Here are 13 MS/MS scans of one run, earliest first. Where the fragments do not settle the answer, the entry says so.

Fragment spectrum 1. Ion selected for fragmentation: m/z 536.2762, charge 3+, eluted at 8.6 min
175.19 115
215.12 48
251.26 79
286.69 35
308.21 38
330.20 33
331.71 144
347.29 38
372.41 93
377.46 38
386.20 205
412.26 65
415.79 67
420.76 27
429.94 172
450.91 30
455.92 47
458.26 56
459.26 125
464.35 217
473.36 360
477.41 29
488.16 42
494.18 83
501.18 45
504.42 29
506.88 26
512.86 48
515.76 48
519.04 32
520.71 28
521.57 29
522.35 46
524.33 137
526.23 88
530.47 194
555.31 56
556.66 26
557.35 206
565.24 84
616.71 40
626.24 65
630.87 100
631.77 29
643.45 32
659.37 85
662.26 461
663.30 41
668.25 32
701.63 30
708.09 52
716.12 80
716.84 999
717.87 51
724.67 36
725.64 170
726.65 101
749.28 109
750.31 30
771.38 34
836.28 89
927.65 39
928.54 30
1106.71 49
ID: (tmt)-RDAAQSSPAFGDR (confidence 99%)
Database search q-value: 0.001; Species: Mus musculus; Residues the ladder does not order: none
Assigned peaks: b(12)^2 at 716.84, y(6) at 662.26, b(7)^2 at 473.36, b(7)-H2O^2 at 464.35, b(9)^2 at 557.35, b(1) at 386.20, precursor-H2O^3 at 530.47, b(6)^2 at 429.94, y(6)^2 at 331.71, y(1) at 175.19, y(7) at 749.28, b(10)^2 at 630.87, y(8) at 836.28, b(11)^2 at 659.37, y(5) at 565.24, y(4) at 494.18, b(3)-NH3 at 555.31, b(2) at 501.18, y(6)+i at 663.30, b(3)^2 at 286.69, b(5) at 771.38, b(4) at 643.45, y(7)+i at 750.31

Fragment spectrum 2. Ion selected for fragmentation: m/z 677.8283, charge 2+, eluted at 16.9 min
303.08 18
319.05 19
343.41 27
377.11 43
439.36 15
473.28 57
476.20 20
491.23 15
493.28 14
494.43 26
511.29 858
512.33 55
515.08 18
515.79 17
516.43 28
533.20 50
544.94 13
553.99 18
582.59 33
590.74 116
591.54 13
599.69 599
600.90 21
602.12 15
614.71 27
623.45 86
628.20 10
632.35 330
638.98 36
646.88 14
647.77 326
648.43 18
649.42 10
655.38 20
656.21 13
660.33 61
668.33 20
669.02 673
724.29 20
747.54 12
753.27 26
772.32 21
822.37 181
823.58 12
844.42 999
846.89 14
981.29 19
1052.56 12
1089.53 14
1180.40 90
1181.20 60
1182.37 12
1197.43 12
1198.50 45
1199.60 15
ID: (tmt)-LGC(cam)FDHAQR and a sodium ion in place of a proton (+21.982 Da), position not fixed by the fragments (confidence 90%)
Assigned peaks: b(5) at 844.42, y(4) at 511.29, precursor-H2O^2 at 669.02, b(8)^2 at 590.74, b(8) at 1180.40, b(8)+i at 1181.20, y(4)+i at 512.33, b(1) at 343.41, y(4)-NH3 at 494.43

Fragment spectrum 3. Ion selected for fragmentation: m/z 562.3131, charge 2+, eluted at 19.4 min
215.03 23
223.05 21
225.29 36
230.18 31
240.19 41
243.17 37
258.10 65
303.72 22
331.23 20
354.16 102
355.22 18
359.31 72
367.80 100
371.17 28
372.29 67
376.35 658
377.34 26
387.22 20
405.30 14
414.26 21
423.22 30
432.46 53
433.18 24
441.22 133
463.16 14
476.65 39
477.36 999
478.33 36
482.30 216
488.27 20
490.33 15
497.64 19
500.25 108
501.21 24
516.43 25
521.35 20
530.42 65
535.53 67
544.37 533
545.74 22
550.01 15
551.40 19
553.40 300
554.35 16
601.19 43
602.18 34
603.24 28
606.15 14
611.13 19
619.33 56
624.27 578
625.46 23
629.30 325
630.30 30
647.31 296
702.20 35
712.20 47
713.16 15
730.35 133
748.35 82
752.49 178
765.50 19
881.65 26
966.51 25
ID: ELEQFTK(tmt) (confidence 99%)
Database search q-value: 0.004; Species: Mus musculus; Residues the ladder does not order: E1-L2
Assigned peaks: y(2) at 477.36, y(1) at 376.35, y(3) at 624.27, b(5)-H2O at 629.30, precursor-H2O^2 at 553.40, b(5) at 647.31, b(4)-H2O at 482.30, y(4) at 752.49, y(5)^2 at 441.22, b(6)-H2O at 730.35, b(4) at 500.25, b(3)-H2O at 354.16, y(4)-H2O^2 at 367.80, b(6) at 748.35, y(1)-NH3 at 359.31, b(3) at 372.29, a(5) at 619.33, b(2) at 243.17, b(2)-H2O at 225.29, y(2)+i at 478.33, y(1)+i at 377.34, y(5) at 881.65, b(4)+i at 501.21, y(3)+i at 625.46, b(3)-H2O+i at 355.22

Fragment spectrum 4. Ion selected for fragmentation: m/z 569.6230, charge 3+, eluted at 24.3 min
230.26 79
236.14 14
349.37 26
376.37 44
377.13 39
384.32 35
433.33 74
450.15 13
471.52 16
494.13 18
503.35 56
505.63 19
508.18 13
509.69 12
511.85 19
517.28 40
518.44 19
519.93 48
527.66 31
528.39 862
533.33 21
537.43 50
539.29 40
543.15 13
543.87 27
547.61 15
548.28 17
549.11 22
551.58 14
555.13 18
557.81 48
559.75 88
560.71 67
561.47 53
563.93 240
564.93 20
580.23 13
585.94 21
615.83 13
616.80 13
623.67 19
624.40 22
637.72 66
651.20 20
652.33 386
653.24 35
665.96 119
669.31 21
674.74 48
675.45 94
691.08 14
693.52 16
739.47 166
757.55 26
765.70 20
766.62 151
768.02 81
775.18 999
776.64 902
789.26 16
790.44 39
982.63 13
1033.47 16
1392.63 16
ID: no peptide assigned

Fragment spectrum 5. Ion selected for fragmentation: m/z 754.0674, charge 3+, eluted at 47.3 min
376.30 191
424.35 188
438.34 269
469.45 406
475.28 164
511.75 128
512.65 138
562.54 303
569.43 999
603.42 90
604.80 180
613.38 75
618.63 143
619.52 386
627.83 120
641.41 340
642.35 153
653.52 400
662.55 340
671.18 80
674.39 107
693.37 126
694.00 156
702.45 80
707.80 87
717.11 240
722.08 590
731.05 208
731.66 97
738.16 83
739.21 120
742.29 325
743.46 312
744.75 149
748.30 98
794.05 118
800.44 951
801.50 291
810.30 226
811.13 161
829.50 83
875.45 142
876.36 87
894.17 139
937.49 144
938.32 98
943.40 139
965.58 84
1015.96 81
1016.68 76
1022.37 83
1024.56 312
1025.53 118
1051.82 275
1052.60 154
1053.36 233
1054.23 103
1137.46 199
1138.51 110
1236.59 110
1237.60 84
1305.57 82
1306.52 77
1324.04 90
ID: (tmt)-TYFPHFDVSHGS(-h2o)AQVK(tmt) (confidence 90%)
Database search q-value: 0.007; Residues the ladder does not order: Y2-F3, P4-H5
Assigned peaks: b(7)^2 at 569.43, y(6) at 800.44, b(10)-H2O^2 at 722.08, y(7)^2 at 469.45, b(9)-H2O^2 at 653.52, b(3) at 641.41, b(9)^2 at 662.55, y(5) at 743.46, y(8) at 1024.56, y(9)^2 at 562.54, y(6)+i at 801.50, b(5)^2 at 438.34, y(13)^2 at 810.30, b(10)^2 at 731.05, b(7) at 1137.46, y(1) at 376.30, y(2) at 475.28, b(3)+i at 642.35, y(7) at 937.49, b(5) at 875.45, b(15)^2 at 943.40, y(8)^2 at 512.65, b(6)^2 at 511.75, y(11)^2 at 693.37, b(12)^2 at 794.05, y(8)+i at 1025.53, b(8) at 1236.59, b(7)+i at 1138.51, y(4) at 674.39, y(7)+i at 938.32, precursor-H2O^3 at 748.30, y(3) at 603.42, b(5)+i at 876.36, b(8)+i at 1237.60, y(15)^2 at 965.58, b(13)^2 at 829.50, a(3) at 613.38

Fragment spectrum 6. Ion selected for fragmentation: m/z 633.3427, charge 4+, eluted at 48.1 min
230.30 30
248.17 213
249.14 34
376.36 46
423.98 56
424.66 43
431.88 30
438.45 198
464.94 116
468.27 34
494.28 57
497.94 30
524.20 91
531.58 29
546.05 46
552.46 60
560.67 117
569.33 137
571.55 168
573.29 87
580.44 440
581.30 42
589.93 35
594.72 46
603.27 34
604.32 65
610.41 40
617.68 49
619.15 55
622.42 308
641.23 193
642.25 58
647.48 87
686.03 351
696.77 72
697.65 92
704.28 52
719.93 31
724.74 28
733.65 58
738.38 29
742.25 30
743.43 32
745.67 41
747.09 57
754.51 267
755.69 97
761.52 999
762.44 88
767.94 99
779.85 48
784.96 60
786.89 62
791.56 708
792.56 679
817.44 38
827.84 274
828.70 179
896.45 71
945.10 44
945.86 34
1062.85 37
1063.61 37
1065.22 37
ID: unknown

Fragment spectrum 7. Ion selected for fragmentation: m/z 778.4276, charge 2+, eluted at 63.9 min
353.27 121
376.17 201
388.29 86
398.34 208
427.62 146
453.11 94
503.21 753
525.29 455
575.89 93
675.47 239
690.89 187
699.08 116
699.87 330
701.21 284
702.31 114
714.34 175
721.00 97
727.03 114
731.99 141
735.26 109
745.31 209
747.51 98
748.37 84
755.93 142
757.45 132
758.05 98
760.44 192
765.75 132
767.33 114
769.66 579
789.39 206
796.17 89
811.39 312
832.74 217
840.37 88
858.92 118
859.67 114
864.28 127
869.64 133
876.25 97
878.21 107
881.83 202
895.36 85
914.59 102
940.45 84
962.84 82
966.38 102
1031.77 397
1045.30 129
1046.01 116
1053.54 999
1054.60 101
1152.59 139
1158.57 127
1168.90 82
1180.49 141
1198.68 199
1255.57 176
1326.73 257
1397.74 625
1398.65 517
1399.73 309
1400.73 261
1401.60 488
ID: (tmt)-ASDLENWIK(tmt) plus a sodium ion in place of a proton (+21.982 Da), site not determined (confidence 90%)
Species: Mus musculus
Assigned peaks: y(6) at 1053.54, b(3) at 503.21, precursor-H2O^2 at 769.66, y(3) at 675.47, y(4) at 789.39, y(1) at 376.17, y(8) at 1255.57, b(8) at 1180.49, b(6)-NH3 at 864.28, b(5) at 767.33, y(6)+i at 1054.60, b(2) at 388.29, y(5) at 940.45

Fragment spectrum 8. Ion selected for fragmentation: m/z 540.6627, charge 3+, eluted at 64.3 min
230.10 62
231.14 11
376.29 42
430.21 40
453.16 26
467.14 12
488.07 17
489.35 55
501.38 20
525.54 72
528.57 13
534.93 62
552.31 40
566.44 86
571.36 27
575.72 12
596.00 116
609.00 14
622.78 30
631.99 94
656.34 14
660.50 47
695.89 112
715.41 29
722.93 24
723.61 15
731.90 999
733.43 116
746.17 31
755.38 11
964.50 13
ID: (tmt)-AELIVQPELK(tmt) + a sodium ion in place of a proton (+21.982 Da) (site open) (confidence 90%)
Species: Homo sapiens
Assigned peaks: y(8)^2 at 596.00, b(8)^2 at 566.44, precursor-H2O^3 at 534.93, y(2) at 489.35, y(9)^2 at 660.50, y(1) at 376.29, b(2) at 430.21, b(9)^2 at 622.78, y(6) at 964.50, b(5) at 755.38

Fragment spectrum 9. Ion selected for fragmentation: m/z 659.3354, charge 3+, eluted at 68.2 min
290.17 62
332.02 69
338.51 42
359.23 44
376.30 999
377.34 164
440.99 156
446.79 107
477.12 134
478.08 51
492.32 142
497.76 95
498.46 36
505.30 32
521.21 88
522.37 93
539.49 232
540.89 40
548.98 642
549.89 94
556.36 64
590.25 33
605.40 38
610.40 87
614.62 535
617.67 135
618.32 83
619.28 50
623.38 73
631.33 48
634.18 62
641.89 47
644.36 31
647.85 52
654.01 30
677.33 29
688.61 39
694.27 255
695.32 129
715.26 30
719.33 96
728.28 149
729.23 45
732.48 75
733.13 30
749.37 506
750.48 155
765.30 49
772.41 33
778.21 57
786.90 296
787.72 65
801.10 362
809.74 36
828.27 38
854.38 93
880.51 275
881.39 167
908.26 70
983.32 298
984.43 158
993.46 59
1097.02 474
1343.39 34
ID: (tmt)-EYTAC(cam)ELMN(-nh3)IYK(tmt) (confidence 70%)
Assigned peaks: y(1) at 376.30, b(7)^2 at 548.98, b(8)^2 at 614.62, y(4) at 749.37, b(11)^2 at 801.10, b(6) at 983.32, y(5) at 880.51, b(4) at 694.27, y(2) at 539.49, y(5)+i at 881.39, y(1)+i at 377.34, b(6)+i at 984.43, y(5)^2 at 440.99, y(4)+i at 750.48, y(10)^2 at 728.28, b(6)^2 at 492.32, b(4)+i at 695.32, y(6)^2 at 497.76, b(2) or y(2)-NH3 at 522.37, b(5) at 854.38, y(2)-H2O at 521.21, y(4)-NH3 at 732.48, b(3) at 623.38, y(6) at 993.46, y(8)^2 at 641.89, y(11)^2 at 809.74

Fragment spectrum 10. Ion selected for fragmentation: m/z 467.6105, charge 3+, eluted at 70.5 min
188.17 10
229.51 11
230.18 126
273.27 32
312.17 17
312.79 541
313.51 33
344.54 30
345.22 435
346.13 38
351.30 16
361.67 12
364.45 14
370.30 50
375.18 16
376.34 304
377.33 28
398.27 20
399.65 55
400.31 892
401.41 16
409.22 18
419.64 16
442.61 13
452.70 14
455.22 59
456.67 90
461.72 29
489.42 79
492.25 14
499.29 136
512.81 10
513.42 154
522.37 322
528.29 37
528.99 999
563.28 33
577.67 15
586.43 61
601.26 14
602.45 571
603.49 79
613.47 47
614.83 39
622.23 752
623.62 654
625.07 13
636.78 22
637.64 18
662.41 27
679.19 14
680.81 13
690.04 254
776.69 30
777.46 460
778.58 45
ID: (tmt)-DFAVDIIK(tmt) with a sodium ion in place of a proton (+21.982 Da); the site is not settled (confidence 90%)
Species: Mus musculus
Assigned peaks: y(7)^2 at 528.99, b(5)^2 at 400.31, y(3) at 602.45, b(1) at 345.22, y(1) at 376.34, b(7)^2 at 513.42, b(6)^2 at 456.67, y(3)+i at 603.49, y(2) at 489.42, y(6)^2 at 455.22, y(4)^2 at 370.30, b(3) at 563.28, y(1)+i at 377.33, b(4) at 662.41

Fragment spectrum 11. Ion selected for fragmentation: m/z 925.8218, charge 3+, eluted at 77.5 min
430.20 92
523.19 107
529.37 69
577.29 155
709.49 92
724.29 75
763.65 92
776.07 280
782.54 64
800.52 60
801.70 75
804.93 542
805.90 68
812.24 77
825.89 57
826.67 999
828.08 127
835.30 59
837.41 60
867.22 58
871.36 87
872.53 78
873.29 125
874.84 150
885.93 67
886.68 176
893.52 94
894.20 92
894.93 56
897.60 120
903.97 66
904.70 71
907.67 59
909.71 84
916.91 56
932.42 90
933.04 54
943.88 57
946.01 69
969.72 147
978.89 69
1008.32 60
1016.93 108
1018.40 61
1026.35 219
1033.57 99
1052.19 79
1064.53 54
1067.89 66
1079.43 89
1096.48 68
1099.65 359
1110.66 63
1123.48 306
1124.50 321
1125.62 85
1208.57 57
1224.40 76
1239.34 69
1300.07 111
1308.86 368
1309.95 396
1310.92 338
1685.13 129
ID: (tmt)-EAFFFHDTPK(tmt)EEEWFK(tmt) via the M+1 peak (confidence 99%)
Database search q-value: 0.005; Residues the ladder does not order: H6-D7, P9-K10, F15-K16
Assigned peaks: y(9)^2 at 826.67, y(13)^2 at 1099.65, b(7) at 1123.48, y(8)^2 at 776.07, y(12)^2 at 1026.35, b(3) at 577.29, y(10)-H2O^2 at 874.84, y(12)-H2O^2 at 1016.93, y(2) at 523.19, b(13)^2 at 1033.57, b(2) at 430.20, y(3) at 709.49, y(6)-NH3 at 1079.43, b(5) at 871.36, b(8) at 1224.40, b(4) at 724.29, b(11)^2 at 904.70, y(6) at 1096.48, y(15)^2 at 1208.57

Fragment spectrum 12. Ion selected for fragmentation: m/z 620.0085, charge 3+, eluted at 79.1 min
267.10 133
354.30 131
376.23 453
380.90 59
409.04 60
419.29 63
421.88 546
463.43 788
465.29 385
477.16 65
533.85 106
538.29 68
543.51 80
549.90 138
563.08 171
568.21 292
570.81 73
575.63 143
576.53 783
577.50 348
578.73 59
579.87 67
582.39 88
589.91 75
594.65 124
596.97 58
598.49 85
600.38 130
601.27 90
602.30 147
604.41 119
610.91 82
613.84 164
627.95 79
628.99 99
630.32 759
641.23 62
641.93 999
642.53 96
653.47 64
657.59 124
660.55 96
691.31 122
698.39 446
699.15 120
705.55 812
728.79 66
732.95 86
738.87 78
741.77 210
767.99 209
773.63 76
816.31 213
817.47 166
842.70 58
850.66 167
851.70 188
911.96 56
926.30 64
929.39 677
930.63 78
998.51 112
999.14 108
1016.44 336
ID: (tmt)-DGLDWLSHELSK(tmt) (confidence 99%)
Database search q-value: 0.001; Species: Homo sapiens; Residues the ladder does not order: D1-G2, L3-D4, L6-S7
Assigned peaks: b(9)^2 at 641.93, y(4) at 705.55, y(2) at 463.43, y(3) at 576.53, b(4) at 630.32, y(6) or b(6) at 929.39, y(5)^2 at 421.88, y(1) at 376.23, b(10)^2 at 698.39, y(6)^2 or b(6)^2 at 465.29, b(7) at 1016.44, b(8)-H2O^2 at 568.21, b(5) at 816.31, b(11)^2 at 741.77, a(4) at 602.30, b(7)-H2O at 998.51, b(11)-H2O^2 at 732.95, y(10)^2 at 728.79

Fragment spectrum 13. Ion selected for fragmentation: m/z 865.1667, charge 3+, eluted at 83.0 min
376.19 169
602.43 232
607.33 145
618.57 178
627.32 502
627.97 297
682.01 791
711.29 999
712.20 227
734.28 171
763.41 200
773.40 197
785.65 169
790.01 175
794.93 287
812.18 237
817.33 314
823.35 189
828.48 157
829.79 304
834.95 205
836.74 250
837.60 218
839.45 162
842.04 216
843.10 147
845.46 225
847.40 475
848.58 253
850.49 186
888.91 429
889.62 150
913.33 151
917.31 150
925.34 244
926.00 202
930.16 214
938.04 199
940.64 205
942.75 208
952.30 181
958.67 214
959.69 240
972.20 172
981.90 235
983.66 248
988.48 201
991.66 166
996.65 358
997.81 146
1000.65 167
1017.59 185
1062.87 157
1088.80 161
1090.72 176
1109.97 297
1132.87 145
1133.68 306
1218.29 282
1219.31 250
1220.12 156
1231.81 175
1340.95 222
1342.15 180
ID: none found

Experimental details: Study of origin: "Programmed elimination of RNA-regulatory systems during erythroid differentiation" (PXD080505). The study covers Homo sapiens and Mus musculus. The enzyme used for digestion was trypsin. Fragmentation type: CID. Expect fragment mass errors of up to 0.5 m/z.